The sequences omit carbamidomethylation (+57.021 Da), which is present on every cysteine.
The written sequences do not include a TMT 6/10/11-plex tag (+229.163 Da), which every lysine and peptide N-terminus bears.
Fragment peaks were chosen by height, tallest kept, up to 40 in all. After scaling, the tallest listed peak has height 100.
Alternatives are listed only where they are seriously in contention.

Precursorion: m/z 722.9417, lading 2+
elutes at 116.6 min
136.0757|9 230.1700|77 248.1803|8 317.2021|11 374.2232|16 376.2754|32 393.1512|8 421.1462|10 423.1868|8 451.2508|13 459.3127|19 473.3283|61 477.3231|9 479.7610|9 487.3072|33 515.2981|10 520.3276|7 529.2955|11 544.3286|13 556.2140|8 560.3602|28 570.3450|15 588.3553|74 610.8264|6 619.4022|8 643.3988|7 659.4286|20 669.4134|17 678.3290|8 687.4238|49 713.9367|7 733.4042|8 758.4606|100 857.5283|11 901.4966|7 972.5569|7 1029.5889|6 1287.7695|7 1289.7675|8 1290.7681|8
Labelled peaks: 758.4606 = y5; 230.1700 = tag ion; 588.3553 = b4; 473.3283 = y2; 687.4238 = b5; 487.3072 = b3; 376.2754 = y1; 560.3602 = y3; 659.4286 = a5; 459.3127 = a3; 669.4134 = b5-H2O; 374.2232 = b2; 570.3450 = b4-H2O; 857.5283 = y6; 317.2021 = b1; 713.9367 = prec-H2O²⁺; 972.5569 = b8; 643.3988 = y4-H2O
Sequence: SGLTVPTSPK
Confidence: 99%
Next best: none in contention
Modifications: only the fixed ones; Formula: C59[13C]8H115N13[15N]2O19; Calculated monoisotopic mass: 1443.8703 Da; Precursor error: -1.0 ppm; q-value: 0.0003; From protein: Programmed cell death protein 4 (PDCD4, Q53EL6); Residues: 87-96; Taxon: Homo sapiens; Neutral mass: 1443.869 Da; Order not fixed by the main ion series: P6-T7

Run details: Sample origin: Homo sapiens. Sample details: material: lung tissue; clinical group: never-smoker lung adenocarcinoma without EGFR or ALK alteration; extract: tryptic peptides, high-pH reversed-phase fraction, global proteome; fraction: 10. The digesting enzyme was trypsin. Measured on Q Exactive (HCD).